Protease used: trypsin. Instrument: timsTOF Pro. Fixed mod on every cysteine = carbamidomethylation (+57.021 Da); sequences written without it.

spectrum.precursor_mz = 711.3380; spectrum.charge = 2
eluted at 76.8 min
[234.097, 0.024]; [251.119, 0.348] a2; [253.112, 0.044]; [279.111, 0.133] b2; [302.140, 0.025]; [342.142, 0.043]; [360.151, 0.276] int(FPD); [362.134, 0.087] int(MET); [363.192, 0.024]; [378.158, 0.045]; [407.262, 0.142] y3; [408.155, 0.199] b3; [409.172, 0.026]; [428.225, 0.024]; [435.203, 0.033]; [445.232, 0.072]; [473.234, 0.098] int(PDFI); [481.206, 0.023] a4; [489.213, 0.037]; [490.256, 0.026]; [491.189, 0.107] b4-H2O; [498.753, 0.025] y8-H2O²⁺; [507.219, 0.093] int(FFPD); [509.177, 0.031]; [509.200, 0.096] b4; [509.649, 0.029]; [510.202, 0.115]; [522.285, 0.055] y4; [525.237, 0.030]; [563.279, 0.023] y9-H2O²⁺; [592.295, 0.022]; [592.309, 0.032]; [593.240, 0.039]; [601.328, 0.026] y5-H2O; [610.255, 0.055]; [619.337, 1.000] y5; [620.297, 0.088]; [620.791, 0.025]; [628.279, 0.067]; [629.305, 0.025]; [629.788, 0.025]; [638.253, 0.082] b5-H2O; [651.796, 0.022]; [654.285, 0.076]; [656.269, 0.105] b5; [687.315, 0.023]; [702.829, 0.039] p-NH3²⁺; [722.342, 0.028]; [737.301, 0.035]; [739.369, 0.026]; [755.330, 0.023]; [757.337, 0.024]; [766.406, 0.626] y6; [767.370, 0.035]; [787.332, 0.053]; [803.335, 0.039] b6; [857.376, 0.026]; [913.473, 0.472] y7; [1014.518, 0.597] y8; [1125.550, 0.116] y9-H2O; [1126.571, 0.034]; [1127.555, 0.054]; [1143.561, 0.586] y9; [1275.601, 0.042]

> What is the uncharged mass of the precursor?
By the relation M = (m/z − 1.00728) × 2, M is 1420.661 Da.

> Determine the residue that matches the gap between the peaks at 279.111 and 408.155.
Subtraction gives 129.044, which matches the residue mass of glutamate (E) (129.043).

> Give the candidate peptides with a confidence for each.
FMETFFPDFIK - 99%